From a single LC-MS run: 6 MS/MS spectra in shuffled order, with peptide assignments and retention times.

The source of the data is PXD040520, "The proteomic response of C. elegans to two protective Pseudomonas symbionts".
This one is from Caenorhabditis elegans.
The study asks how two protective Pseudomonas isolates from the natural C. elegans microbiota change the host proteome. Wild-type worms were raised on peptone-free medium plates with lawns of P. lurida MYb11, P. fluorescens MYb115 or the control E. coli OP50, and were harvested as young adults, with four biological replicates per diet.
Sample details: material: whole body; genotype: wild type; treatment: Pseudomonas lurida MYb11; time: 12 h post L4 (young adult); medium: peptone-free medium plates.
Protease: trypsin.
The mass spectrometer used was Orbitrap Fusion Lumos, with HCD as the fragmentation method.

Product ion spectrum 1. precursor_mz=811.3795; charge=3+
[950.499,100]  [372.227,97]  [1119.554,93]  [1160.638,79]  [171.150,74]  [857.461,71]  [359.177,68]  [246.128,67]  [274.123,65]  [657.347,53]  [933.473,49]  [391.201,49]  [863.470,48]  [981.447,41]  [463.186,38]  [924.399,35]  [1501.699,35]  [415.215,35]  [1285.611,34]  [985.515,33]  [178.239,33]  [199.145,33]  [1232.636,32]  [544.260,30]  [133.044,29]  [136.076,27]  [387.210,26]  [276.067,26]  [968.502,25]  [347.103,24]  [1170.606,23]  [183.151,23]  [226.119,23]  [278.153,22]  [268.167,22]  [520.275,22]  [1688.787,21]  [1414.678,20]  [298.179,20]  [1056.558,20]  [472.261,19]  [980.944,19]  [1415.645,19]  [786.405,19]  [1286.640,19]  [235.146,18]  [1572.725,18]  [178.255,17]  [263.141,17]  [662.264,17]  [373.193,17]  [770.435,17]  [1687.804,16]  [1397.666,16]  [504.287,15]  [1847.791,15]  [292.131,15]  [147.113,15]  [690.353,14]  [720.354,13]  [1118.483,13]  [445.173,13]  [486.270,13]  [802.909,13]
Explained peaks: 133.044 [immonium C(cam)] | 147.113 [y(1)] | 171.150 [a(2)] | 199.145 [b(2)] | 278.153 [y(2)] | 347.103 [internal C(+57.02)DA] | 359.177 [b(3)] | 373.193 [internal VC(+57.02)L] | 387.210 [internal C(+57.02)LL] | 415.215 [y(3)] | 472.261 [b(4)] | 520.275 [y(9)-NH3^2] | 544.260 [y(4)] | 657.347 [y(5)] | 770.435 [y(6)] | 857.461 [y(7)] | 924.399 [y(16)^2] | 968.502 [y(8)-NH3] | 980.944 [y(17)^2] | 981.447 [y(17)^2 iso1] | 985.515 [y(8)] | 1056.558 [y(9)] | 1170.606 [y(10)] | 1285.611 [y(11)] | 1397.666 [y(12)-NH3] | 1414.678 [y(12)] | 1501.699 [y(13)] | 1572.725 [y(14)] | 1847.791 [y(16)]
Leading candidate: VVC(+57.02)LLC(+57.02)DASEDNAQSLLEHMK
Match probability: 0.99
Eluted at 132.8 min

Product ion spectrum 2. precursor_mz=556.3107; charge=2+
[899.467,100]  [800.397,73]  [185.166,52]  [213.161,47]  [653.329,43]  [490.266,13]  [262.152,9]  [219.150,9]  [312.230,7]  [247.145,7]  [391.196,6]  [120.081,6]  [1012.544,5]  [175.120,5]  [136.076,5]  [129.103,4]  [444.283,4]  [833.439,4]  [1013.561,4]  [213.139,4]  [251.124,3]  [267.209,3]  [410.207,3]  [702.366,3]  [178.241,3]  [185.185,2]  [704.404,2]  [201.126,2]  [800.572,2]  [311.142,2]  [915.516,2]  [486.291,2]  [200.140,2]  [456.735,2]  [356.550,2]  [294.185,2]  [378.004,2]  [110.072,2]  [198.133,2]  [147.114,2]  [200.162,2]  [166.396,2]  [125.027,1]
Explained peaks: 120.081 [immonium F] | 136.076 [immonium Y] | 175.120 [y(1)] | 185.166 [a(2)] | 213.161 [b(2)] | 219.150 [internal VF-CO] | 247.145 [internal VF] | 262.152 [y(2)] | 311.142 [internal FY] | 312.230 [b(3)] | 391.196 [y(3)] | 410.207 [internal VFY] | 490.266 [y(4)] | 653.329 [y(5)] | 800.397 [y(6)] | 899.467 [y(7)] | 1012.544 [y(8)]
Leading candidate: VIVFYVESR
Match probability: 0.99
Eluted at 110.5 min

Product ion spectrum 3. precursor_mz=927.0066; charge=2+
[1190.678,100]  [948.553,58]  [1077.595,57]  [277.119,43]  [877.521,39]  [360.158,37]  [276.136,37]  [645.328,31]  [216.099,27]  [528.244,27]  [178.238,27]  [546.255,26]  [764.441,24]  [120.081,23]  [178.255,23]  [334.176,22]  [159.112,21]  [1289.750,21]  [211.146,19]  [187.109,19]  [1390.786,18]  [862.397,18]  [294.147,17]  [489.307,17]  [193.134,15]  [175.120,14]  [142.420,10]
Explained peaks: 120.081 [immonium F] | 159.112 [a(2)] | 187.109 [b(2)] | 276.136 [internal QF] | 277.119 [internal FE] | 334.176 [b(3)] | 489.307 [y(4)] | 546.255 [b(5)-H2O] | 645.328 [b(6)-H2O] | 764.441 [y(6)] | 877.521 [y(7)] | 948.553 [y(8)] | 1077.595 [y(9)] | 1190.678 [y(10)] | 1289.750 [y(11)] | 1390.786 [y(12)]
Leading candidate: SVFETVLEALQFTQIK
Match probability: 0.99
Eluted at 171.0 min

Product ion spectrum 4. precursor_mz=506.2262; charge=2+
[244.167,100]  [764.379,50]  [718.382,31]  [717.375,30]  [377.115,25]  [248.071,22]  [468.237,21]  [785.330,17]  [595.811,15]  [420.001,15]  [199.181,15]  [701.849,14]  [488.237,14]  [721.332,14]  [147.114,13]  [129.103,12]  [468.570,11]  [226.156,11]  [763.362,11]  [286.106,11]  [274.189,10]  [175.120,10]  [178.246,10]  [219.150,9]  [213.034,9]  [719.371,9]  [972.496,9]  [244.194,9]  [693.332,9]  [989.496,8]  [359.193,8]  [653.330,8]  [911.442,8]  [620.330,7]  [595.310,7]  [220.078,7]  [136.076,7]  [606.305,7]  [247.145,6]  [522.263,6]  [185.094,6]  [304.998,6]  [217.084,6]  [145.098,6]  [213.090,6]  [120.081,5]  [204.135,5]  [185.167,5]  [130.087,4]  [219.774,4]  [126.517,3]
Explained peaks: 129.103 [y(1)-H2O] | 130.087 [y(1)-NH3] | 136.076 [immonium Y] | 147.114 [y(1)] | 220.078 [a(2)] | 226.156 [y(2)-H2O] | 244.167 [y(2)] | 248.071 [b(2)] | 359.193 [y(3)] | 377.115 [b(3)] | 522.263 [y(4)] | 764.379 [y(6)]
Leading candidate: SC(+57.02)EIYDPK
Match probability: 0.99
Eluted at 51.1 min

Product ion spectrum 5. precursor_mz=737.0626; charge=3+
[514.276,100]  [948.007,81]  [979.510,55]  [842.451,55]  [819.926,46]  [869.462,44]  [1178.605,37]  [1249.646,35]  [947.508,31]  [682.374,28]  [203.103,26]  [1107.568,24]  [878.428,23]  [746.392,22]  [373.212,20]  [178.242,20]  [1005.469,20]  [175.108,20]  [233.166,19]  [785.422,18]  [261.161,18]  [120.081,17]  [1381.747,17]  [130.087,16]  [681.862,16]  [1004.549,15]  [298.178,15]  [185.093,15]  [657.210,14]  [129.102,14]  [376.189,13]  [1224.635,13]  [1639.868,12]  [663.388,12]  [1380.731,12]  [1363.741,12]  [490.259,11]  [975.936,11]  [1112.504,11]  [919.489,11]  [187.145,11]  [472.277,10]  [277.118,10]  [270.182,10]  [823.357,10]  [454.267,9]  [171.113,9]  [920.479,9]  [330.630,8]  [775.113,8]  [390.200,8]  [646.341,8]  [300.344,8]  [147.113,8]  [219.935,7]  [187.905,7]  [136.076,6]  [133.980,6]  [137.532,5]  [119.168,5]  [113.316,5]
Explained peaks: 120.081 [immonium F] | 171.113 [internal IG] | 175.108 [a(2)] | 185.093 [b(2)-H2O] | 203.103 [b(2)] | 270.182 [internal IGV] | 277.118 [internal FE] | 298.178 [b(3)-H2O] | 373.212 [b(4)] | 376.189 [internal VFE] | 454.267 [b(5)-H2O] | 472.277 [b(5)] | 490.259 [y(10)^2] | 514.276 [y(5)] | 681.862 [y(14)^2] | 746.392 [y(15)^2] | 785.422 [y(8)] | 819.926 [y(16)^2] | 842.451 [y(9)] | 869.462 [y(17)^2] | 947.508 [y(19)^2] | 979.510 [y(10)] | 1107.568 [y(11)] | 1178.605 [y(12)] | 1249.646 [y(13)]
Leading candidate: TTIGVVFEIAAQHGSAIPQGGR
Match probability: 0.99
Eluted at 130.8 min

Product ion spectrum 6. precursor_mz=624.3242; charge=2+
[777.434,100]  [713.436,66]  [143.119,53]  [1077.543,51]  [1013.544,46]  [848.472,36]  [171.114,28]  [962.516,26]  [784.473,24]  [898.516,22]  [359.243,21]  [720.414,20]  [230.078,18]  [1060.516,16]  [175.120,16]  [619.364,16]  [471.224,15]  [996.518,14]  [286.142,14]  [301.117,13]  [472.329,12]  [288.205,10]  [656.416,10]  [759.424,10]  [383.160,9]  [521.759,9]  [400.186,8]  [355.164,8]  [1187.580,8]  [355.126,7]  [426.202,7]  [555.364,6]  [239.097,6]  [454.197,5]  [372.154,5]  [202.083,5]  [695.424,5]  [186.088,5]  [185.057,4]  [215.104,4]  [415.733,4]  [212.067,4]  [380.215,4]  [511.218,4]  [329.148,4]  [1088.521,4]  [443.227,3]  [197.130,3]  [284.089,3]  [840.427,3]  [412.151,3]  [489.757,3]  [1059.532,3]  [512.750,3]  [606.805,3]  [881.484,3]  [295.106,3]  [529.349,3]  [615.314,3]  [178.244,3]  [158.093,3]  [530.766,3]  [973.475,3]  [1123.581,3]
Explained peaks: 143.119 [a(2)] | 158.093 [y(1)-NH3] | 171.114 [b(2)] | 175.120 [y(1)] | 186.088 [internal NA] | 202.083 [internal DN-CO] | 215.104 [internal VD] | 230.078 [internal DN] | 286.142 [b(3)] | 288.205 [y(2)] | 301.117 [internal DNA] | 329.148 [internal VDN] | 359.243 [y(3)] | 380.215 [y(7)-H2O^2] | 383.160 [b(4)-NH3] | 400.186 [b(4)] | 415.733 [y(8)-H2O^2] | 443.227 [a(5)] | 454.197 [b(5)-NH3] | 471.224 [b(5)] | 472.329 [y(4)] | 511.218 [b(6)-NH3] | 530.766 [y(10)-NH3^2] | 555.364 [y(5)-CH4SO] | 619.364 [y(5)] | 656.416 [y(6)-CH4SO] | 713.436 [y(7)-CH4SO] | 720.414 [y(6)] | 759.424 [y(7)-H2O] | 777.434 [y(7)] | 784.473 [y(8)-CH4SO] | 848.472 [y(8)] | 898.516 [y(9)-CH4SO] | 962.516 [y(9)] | 1013.544 [y(10)-CH4SO] | 1059.532 [y(10)-H2O] | 1060.516 [y(10)-NH3] | 1077.543 [y(10)]
Leading candidate: AVDNAGTM(+15.99)IAIR
Match probability: 0.99
Eluted at 69.9 min